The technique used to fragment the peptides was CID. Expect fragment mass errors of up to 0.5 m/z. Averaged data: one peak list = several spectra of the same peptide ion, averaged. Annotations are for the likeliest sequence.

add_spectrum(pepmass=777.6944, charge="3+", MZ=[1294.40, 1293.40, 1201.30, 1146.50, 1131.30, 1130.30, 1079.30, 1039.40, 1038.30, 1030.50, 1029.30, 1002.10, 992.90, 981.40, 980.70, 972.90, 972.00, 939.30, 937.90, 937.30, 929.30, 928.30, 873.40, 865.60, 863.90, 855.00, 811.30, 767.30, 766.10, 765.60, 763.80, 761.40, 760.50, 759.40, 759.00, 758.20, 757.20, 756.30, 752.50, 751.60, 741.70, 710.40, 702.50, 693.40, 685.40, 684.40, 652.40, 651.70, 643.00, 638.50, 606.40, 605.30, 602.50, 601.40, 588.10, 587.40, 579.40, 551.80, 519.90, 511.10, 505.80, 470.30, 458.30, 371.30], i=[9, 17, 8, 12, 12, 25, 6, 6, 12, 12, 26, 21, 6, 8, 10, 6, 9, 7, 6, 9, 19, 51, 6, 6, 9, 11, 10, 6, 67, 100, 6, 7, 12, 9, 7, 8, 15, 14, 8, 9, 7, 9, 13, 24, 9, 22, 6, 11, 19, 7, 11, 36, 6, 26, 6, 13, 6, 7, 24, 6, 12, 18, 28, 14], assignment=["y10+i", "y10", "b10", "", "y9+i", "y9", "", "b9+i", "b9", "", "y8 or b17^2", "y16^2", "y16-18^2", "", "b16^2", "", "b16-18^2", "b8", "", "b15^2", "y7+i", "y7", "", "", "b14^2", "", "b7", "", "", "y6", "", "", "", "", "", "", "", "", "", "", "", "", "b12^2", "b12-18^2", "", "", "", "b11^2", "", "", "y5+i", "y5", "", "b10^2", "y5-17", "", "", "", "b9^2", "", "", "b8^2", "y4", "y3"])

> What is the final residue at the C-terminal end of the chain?
Arginine (R)

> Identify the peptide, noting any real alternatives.
C[Pyro-carbamidomethyl]GKPFTHQVYTTYC[Carbamidomethyl]FSPVR
Confidence: 99%

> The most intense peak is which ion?
What appears at m/z 765.60 is y6, namely the last 6 residues (CFSPVR), charge 1+.

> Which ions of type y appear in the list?
y3, y4, y5, y6, y7, y9, y10 and y16.

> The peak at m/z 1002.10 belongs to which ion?
The ion y16^2 accounts for m/z 1002.10: the last 16 residues (PFTHQVYTTYCFSPVR), charge 2+.